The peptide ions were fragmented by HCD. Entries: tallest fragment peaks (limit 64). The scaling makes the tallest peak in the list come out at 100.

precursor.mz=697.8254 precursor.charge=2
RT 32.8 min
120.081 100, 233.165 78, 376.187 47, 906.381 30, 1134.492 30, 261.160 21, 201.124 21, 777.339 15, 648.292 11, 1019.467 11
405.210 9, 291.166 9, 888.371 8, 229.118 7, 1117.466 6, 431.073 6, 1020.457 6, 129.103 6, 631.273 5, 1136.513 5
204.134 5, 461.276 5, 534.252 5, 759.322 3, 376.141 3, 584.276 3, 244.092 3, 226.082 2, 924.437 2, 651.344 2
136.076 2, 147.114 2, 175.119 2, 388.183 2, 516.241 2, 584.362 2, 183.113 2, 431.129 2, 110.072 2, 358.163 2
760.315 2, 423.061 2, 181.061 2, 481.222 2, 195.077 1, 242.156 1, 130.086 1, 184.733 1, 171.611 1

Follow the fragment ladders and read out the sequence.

The precursor appears at m/z 697.8254 with charge 2+; its neutral mass is 1393.636 Da.

y series, read from the C-terminus, starting from water plus a proton (19.018):
y1 147.114: +128.096 = K
y2 204.134: +57.020 = G
y3 291.166: +87.032 = S
y4 405.210: +114.044 = N
y5 534.252: +129.042 = E
y6 648.292: +114.040 = N
y7 777.339: +129.047 = E
y8 906.381: +129.042 = E
y9 1019.467: +113.086 = L/I
y10 1134.492: +115.025 = D
Spacing between the final y ion and MH+: 260.15 = a gap consistent with F + L/I

b series, N-terminal end first, starting from the mass of a proton (1.007):
b2 261.160: +260.153 = a gap consistent with F + L/I
b3 376.187: +115.027 = D

Putting the steps together: [gap 260.153]DLEENENSGK. This is not a full sequence. Leu and Ile weigh the same, so both are written L.

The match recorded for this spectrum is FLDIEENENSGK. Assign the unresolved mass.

FL accounts for the 260.153 gap (calc. 260.152).
Whole peptide: calculated 1393.636 Da, measured 1393.636.

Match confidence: 99%
Interpreted peaks: {"120.08": "F immonium", "129.10": "y1-H2O", "130.09": "y1-NH3", "147.11": "y1", "201.12": "LD-CO internal", "204.13": "y2", "226.08": "EN-H2O internal", "229.12": "LD internal", "233.17": "a2", "244.09": "EN internal", "261.16": "b2", "291.17": "y3", "358.16": "DIE internal", "376.19": "b3", "388.18": "y4-NH3", "405.21": "y4", "516.24": "y5-H2O", "534.25": "y5", "631.27": "y6-NH3", "648.29": "y6", "759.32": "y7-H2O", "760.32": "y7-NH3", "777.34": "y7", "888.37": "y8-H2O", "906.38": "y8", "1019.47": "y9", "1117.47": "y10-NH3", "1134.49": "y10"}